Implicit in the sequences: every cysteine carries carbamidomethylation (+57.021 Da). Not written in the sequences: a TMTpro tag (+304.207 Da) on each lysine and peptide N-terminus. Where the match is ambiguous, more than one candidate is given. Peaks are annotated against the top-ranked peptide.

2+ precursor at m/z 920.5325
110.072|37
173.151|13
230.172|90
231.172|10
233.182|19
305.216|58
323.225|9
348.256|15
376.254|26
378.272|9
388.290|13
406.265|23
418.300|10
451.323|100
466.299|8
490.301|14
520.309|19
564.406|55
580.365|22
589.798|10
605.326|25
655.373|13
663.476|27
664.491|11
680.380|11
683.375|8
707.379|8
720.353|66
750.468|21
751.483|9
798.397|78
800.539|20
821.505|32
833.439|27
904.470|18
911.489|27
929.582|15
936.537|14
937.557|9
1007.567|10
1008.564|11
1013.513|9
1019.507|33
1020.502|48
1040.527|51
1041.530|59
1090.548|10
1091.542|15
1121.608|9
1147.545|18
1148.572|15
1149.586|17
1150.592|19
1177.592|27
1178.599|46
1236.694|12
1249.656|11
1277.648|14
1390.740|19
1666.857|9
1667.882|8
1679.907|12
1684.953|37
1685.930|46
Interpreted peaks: H immonium (110.07), cleaved tag (305.22), a1 (378.27), b1 (406.27), y1 (451.32), b2 (520.31), y2 (564.41), a3 (655.37), y3 (663.48), b3 (683.38), b4 (798.40), y4 (800.54), b5 (911.49), y5 (929.58), b6 (1040.53), b6 isotope (1041.53), b7 (1177.59)
Leading candidate: TNYDIEHVIK
Certainty: 0.99
PTMs: only the fixed ones
Molecular formula: C71[13C]14H136N16[15N]4O24
Calculated monoisotopic mass: 1839.0387 Da
Mass error: +6.4 ppm
Matched intensity: 40%
Backbone bonds with an ion: 9 of 9
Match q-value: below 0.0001
Precursor neutral mass: 1839.050 Da
Order not fixed by the main ion series: none

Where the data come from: This sample is of Mus musculus origin. Chronic restraint stress was used to model depression in mice, and proteins of the medial prefrontal cortex were compared between stressed and control mice by TMT-labelled quantitative proteomics. Differential proteins were analysed for functional enrichment, pointing to synaptic function, autophagy and Wnt2b/beta-catenin signalling. Sample conditions: material: medial prefrontal cortex. Cleaved with trypsin. Analysis was carried out on Orbitrap Fusion Lumos.